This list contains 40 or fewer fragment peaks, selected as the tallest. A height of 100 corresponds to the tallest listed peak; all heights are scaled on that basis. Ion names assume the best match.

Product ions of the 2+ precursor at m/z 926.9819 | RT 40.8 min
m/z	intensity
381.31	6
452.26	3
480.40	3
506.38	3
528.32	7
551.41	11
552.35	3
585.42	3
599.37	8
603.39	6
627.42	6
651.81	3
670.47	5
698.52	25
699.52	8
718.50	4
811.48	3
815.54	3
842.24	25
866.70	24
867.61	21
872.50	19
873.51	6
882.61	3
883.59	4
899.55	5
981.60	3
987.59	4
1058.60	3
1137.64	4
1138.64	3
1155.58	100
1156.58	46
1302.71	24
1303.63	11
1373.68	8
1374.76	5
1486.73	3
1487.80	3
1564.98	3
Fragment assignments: {"603.39": "y6", "718.50": "y7 +N[Deamidated]", "815.54": "y8 +P", "872.50": "y9 +G", "987.59": "y10 +D", "1058.60": "y11 +A", "1155.58": "y12 +P", "1302.71": "y13 +F", "651.81": "y13 2+", "1373.68": "y14 +A", "1486.73": "y15 +L", "842.24": "y17 2+ +PV", "480.40": "b5", "551.41": "b6 +A", "698.52": "b7 +F", "866.70": "b9 +PA", "981.60": "b10 +D", "1564.98": "b16", "585.42": "y6-H2O", "1137.64": "y12-H2O", "452.26": "a5", "670.47": "a7", "552.35": "b6 iso1", "699.52": "b7 iso1", "873.51": "y9 iso1", "1156.58": "y12 iso1", "1303.63": "y13 iso1", "1374.76": "y14 iso1", "1487.80": "y15 iso1"}
Possible peptides:
1. VAPVLAFPADGPN[Deamidated]NTVGGR (prob. 90%)
2. VAPVLAFPADGPNN[Deamidated]TVGGR (prob. 5%)
The peaks do not settle the modification site.
Mods: deamidation on N13
Intensity explained: 84%
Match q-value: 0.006
From protein: Uncharacterized protein YHR097C (YHR097C, P38809)
Residues: 165-183
Measured neutral mass: 1851.949 Da
Residues the ladder does not order: V1-A2, P3-V4, N14-V16, G17-R19

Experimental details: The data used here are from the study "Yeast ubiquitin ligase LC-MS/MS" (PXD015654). Taxon: Saccharomyces cerevisiae. The study screens for substrates of the yeast ubiquitin ligase Hrt3 (F-box subunit of the SCF complex) by combining SILAC quantitative proteomics with Hrt3 overexpression and knockout. Light- and heavy-labelled cultures are mixed, and ubiquitin conjugates or total lysates are separated by SDS-PAGE into gel slices for LC-MS/MS. The sample: material: cells; medium: synthetic complete medium (SILAC light/heavy); time: early logarithmic phase. Digested with trypsin. Fragmentation: CID; instrument: LTQ Orbitrap Velos. Fragment masses are of low resolution, good to about 0.5 m/z.